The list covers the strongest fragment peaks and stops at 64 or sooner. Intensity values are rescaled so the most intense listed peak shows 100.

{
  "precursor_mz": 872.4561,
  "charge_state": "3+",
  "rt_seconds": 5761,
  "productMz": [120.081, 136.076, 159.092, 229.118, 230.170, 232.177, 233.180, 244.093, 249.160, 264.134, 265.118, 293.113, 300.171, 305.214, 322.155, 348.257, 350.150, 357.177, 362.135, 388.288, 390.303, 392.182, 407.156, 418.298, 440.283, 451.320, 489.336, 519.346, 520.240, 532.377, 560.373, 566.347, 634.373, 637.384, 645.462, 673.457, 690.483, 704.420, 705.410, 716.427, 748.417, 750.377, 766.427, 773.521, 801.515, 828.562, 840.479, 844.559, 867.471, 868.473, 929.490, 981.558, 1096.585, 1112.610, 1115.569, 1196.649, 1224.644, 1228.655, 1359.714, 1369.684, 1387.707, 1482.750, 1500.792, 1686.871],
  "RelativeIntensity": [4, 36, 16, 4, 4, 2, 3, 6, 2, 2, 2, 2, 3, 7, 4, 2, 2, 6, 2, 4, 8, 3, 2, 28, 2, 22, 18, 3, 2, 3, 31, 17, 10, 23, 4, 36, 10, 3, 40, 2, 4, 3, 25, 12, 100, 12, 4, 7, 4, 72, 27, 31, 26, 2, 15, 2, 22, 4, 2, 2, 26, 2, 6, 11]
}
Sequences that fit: {"[+304.2071]-ITDAYLDQYLWYEADK[+304.2071]": "99%"}
Elemental formula: C110[13C]14H181N21[15N]4O36 | Theoretical neutral mass: 2614.3452 Da | Matched intensity: 66% | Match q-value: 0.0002 | Source protein: Pre-mRNA-processing-splicing factor 8 (Prpf8, G3V6H2)
Peak identities: 451.32 [y1+], 566.35 [y2+], 637.38 [y3+], 766.43 [y4+], 929.49 [y5+], 1115.57 [y6+], 1228.66 [y7+], 418.30 [b1+], 519.35 [b2+], 634.37 [b3+], 705.41 [b4+], 868.47 [b5+], 981.56 [b6+], 1096.59 [b7+], 1224.64 [b8+], 1387.71 [b9+], 1500.79 [b10+], 1686.87 [b11+], 748.42 [y4-H2O+], 1369.68 [b9-H2O+], 390.30 [a1+], 840.48 [a5+], 1196.65 [a8+], 1359.71 [a9+], 229.12 [LD internal], 244.09 [DQ internal], 265.12 [YE-CO internal], 293.11 [YE internal], 300.17 [LW internal], 322.16 [WY-CO internal], 350.15 [WY internal], 357.18 [LDQ internal], 392.18 [YLD internal], 407.16 [DQY internal], 520.24 [YLDQ internal], 136.08 [imm(Y)], 159.09 [imm(W)], 305.21 [intact tag]

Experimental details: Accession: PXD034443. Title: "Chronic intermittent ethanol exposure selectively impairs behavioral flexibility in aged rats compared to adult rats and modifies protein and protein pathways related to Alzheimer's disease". Sample: Rattus norvegicus. Experimental condition: material: hippocampus; time: aged (70 weeks old at start); tmt mix: ethanol gavage and water gavage rats; fraction: 1. The protein sample was treated with trypsin for digestion. Tandem mass spectra were obtained on Q Exactive HF.